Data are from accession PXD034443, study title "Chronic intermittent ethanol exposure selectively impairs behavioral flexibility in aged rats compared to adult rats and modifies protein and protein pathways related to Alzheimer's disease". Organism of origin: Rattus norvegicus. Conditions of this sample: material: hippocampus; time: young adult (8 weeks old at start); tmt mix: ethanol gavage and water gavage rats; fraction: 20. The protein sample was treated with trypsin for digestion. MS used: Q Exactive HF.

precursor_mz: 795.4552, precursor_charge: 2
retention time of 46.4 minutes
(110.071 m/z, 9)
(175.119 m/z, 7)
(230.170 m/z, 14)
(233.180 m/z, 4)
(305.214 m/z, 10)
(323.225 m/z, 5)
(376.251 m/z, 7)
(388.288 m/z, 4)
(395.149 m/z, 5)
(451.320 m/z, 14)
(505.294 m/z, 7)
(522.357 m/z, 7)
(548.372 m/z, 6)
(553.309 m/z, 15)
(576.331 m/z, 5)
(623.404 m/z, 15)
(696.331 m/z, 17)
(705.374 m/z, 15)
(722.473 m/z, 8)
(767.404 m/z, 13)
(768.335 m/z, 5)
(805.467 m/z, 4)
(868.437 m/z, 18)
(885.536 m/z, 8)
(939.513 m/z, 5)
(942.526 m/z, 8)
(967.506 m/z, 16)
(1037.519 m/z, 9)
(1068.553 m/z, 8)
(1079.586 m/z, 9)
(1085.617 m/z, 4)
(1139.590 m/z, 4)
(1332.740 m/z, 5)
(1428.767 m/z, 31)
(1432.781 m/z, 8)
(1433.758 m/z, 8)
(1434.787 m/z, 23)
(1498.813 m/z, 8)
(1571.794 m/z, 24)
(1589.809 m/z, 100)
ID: [TMTpro]-AEAEYVTAK[TMTpro] [0.99]
Modifications: a TMTpro tag on the N-terminus and a TMTpro tag on K9 | Elemental formula: C59[13C]14H118N12[15N]4O22 | Calculated monoisotopic mass: 1588.8958 Da | Precursor mass error: +0.0 ppm | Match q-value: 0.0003 | Protein's organism: Rattus norvegicus | Order not fixed by the main ion series: none
Assigned peaks:
(110.071 m/z, 9) <unassigned>
(175.119 m/z, 7) <unassigned>
(230.170 m/z, 14) <unassigned>
(233.180 m/z, 4) <unassigned>
(305.214 m/z, 10) <intact tag>
(323.225 m/z, 5) <unassigned>
(376.251 m/z, 7) <b1>
(388.288 m/z, 4) <unassigned>
(395.149 m/z, 5) <unassigned>
(451.320 m/z, 14) <y1>
(505.294 m/z, 7) <b2>
(522.357 m/z, 7) <y2>
(548.372 m/z, 6) <unassigned>
(553.309 m/z, 15) <unassigned>
(576.331 m/z, 5) <b3>
(623.404 m/z, 15) <y3>
(696.331 m/z, 17) <unassigned>
(705.374 m/z, 15) <b4>
(722.473 m/z, 8) <y4>
(767.404 m/z, 13) <unassigned>
(768.335 m/z, 5) <unassigned>
(805.467 m/z, 4) <unassigned>
(868.437 m/z, 18) <b5>
(885.536 m/z, 8) <y5>
(939.513 m/z, 5) <a6>
(942.526 m/z, 8) <unassigned>
(967.506 m/z, 16) <b6>
(1037.519 m/z, 9) <unassigned>
(1068.553 m/z, 8) <b7>
(1079.586 m/z, 9) <unassigned>
(1085.617 m/z, 4) <y7>
(1139.590 m/z, 4) <b8>
(1332.740 m/z, 5) <unassigned>
(1428.767 m/z, 31) <unassigned>
(1432.781 m/z, 8) <unassigned>
(1433.758 m/z, 8) <unassigned>
(1434.787 m/z, 23) <unassigned>
(1498.813 m/z, 8) <unassigned>
(1571.794 m/z, 24) <unassigned>
(1589.809 m/z, 100) <unassigned>